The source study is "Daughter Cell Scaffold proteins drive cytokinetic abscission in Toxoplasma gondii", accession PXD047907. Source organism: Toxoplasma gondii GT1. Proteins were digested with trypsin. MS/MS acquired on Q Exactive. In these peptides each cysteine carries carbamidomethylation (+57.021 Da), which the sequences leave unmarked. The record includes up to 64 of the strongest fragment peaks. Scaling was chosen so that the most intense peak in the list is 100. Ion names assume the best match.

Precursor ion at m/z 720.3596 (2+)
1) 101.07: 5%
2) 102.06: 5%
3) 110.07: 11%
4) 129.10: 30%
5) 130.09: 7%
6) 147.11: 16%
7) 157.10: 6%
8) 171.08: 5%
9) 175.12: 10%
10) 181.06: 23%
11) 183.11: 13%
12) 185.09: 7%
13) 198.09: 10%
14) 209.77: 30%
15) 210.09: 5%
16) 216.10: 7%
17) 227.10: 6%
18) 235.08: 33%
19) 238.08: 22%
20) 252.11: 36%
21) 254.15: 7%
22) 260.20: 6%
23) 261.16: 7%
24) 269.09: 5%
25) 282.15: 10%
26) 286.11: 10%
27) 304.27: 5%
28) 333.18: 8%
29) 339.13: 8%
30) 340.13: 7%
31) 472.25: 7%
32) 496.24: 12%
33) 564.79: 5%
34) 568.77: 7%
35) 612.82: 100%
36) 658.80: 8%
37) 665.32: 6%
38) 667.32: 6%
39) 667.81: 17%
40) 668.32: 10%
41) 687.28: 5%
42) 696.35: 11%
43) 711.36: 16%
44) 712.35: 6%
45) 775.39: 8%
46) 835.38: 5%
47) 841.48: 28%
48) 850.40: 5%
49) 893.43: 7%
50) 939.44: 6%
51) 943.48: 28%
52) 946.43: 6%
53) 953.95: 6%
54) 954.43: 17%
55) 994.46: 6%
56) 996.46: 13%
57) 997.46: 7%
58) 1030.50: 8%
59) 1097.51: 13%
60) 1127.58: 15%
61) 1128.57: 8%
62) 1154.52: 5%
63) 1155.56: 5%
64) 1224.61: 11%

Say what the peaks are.
y13++	612.82
y1-H2O	129.10
y10	943.48
y1	147.11
precursor-H2O++	711.36
y12	1127.58
y13	1224.61
int SPP	282.15
b2-H2O	198.09
y8	775.39
y11	1030.50
y1-NH3	130.09
y10++	472.25
b2	216.10
y2	261.16
b7	665.32
a1	101.07
immonium E	102.06

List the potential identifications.
QSPPSPASGAVEANK (confident)

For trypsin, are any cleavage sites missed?
No, none.

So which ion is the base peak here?
Peak m/z 612.82 -> y13++: the last 13 residues (PPSPASGAVEANK), charge 2+.

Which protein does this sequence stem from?
Enhancer of polycomb-like protein (TGGT1_225000, S7UWV9), residues 1234 to 1248.